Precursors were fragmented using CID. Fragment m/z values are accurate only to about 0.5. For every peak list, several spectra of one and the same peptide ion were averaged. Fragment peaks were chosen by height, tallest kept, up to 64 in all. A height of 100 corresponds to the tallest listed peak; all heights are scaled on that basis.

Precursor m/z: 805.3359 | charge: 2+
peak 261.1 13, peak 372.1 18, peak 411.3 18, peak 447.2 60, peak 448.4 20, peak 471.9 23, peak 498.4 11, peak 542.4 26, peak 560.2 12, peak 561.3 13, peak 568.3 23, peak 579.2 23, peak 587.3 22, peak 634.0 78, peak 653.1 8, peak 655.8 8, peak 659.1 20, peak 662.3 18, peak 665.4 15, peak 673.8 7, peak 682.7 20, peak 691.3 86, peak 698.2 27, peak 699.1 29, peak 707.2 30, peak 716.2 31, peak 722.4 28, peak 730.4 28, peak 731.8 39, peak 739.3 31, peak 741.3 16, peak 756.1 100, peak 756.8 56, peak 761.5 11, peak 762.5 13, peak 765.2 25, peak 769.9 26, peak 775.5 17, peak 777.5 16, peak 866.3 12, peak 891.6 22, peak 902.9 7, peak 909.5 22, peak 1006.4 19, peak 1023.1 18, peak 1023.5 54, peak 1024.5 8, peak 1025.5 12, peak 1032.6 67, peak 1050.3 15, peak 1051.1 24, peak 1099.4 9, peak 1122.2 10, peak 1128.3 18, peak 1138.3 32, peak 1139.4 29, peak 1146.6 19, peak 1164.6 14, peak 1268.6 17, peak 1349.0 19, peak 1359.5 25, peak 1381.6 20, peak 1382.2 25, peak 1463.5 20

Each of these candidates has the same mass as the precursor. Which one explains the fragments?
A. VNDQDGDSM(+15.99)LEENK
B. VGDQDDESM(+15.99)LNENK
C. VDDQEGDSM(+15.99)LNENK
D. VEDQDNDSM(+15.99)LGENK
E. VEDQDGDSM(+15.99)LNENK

It's D: VEDQDNDSM(+15.99)LGENK.

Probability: 99%
What each peak is: {"y2": 261.1, "y4": 447.2, "y5": 560.2, "y6": 707.2, "y8": 909.5, "y9": 1023.5, "y10": 1138.3, "y11^2": 634.0, "y12": 1381.6, "y12^2": 691.3, "y13^2": 756.1, "b4": 471.9, "b5": 587.3, "b9": 1050.3, "b13": 1463.5, "y3-H2O": 372.1, "y4 M+1": 448.4, "y9 M+1": 1024.5, "y10 M+1": 1139.4}